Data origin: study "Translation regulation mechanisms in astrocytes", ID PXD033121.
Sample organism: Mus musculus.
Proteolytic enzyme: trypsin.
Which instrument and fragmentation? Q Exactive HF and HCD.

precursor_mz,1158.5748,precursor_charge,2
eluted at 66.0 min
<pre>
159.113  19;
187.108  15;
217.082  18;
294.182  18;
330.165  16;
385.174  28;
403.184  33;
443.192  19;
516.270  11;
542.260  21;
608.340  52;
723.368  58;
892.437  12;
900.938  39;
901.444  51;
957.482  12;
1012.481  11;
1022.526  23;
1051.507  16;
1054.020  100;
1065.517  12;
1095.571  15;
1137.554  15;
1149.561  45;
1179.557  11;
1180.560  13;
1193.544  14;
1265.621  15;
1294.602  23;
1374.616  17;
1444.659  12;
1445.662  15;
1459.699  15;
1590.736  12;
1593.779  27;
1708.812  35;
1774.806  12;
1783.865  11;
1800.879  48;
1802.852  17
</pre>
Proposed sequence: no peptide assigned